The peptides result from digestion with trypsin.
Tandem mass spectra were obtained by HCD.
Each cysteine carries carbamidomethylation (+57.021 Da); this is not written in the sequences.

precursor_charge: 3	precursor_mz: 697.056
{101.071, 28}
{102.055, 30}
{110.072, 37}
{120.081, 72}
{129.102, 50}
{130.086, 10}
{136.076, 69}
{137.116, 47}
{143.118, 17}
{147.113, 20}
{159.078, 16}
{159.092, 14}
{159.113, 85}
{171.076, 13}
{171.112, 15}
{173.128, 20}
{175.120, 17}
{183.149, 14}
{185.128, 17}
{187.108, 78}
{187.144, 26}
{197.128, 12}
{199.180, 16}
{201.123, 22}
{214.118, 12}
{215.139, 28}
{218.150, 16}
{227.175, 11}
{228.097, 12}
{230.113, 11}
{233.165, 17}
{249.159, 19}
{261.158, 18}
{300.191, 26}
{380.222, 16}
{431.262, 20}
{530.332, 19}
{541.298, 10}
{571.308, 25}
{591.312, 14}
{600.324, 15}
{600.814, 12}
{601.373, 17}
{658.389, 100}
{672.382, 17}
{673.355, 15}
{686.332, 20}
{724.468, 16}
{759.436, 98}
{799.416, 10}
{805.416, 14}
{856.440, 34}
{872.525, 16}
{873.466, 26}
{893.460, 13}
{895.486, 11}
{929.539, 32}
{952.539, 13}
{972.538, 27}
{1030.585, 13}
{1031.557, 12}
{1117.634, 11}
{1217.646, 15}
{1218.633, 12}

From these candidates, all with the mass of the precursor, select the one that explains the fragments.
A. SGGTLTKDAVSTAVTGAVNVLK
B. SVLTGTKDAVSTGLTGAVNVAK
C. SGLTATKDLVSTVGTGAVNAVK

B fits best.

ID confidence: very strong, 99%
Peak labels:
129.102 → y1-H2O
130.086 → y1-NH3
143.118 → internal-AV-CO
147.113 → y1
159.078 → internal-TG
159.113 → y3++
171.112 → internal-AV
187.108 → b2
187.144 → internal-LT-CO
197.128 → internal-LT-H2O
201.123 → y2-NH3
214.118 → internal-VN
215.139 → internal-LT
218.150 → y2
230.113 → internal-TGA
300.191 → b3
380.222 → y8++
431.262 → y4
530.332 → y5
541.298 → b6-H2O
600.324 → b13-H2O++
600.814 → b13-NH3++
601.373 → y6
658.389 → y7
759.436 → y8
856.440 → b9-NH3
872.525 → y9
873.466 → b9
895.486 → y19++
929.539 → y10
972.538 → b10
1030.585 → y11
1117.634 → y12
1217.646 → b13